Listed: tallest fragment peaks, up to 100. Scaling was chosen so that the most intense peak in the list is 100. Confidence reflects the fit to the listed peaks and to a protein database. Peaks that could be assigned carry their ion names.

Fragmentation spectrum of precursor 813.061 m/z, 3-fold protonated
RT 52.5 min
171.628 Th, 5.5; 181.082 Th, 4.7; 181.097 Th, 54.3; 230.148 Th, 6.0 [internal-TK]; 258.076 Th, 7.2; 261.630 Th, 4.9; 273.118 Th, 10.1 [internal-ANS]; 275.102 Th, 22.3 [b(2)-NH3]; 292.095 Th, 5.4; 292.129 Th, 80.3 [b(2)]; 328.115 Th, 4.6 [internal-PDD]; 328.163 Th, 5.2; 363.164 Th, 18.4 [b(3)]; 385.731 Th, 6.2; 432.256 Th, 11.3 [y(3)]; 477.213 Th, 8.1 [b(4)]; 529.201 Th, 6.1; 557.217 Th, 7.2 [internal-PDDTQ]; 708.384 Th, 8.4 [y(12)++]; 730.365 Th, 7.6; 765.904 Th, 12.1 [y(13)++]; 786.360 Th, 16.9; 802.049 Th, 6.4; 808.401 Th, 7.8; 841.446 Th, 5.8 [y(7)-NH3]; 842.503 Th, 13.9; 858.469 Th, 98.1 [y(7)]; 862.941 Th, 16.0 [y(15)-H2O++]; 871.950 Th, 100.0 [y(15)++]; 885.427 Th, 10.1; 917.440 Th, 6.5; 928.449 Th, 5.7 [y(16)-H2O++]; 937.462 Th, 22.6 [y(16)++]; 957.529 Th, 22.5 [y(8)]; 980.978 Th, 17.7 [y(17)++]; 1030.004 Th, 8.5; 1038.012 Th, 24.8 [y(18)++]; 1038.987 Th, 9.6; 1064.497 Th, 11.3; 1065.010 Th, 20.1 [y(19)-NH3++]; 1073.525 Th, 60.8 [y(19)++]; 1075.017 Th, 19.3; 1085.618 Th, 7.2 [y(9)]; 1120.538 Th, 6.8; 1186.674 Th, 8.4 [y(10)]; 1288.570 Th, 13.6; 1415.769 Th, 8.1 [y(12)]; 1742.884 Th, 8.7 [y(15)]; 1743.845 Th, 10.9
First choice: YQANSMPDDTQTKVPTIDREK, 99%
Modified residues: none; Chemical formula: C102H165N29O38S; Monoisotopic mass: 2436.1591 Da; Matched intensity: 71%; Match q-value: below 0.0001; Protein match: Lipoprotein (BATR1942_13985, A0ABM5M0W3); Species: Bacillus atrophaeus; Observed mass: 2436.161 Da

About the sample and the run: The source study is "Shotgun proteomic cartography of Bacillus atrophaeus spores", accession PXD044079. Sampled organism(s): Bacillus atrophaeus ATCC 9372. Sample details: strain: ATCC 9372; material: spores; extract: SDS-PAGE single band, trypsin digest. Protein digestion was performed with trypsin. Note that the instrument was Q Exactive HF.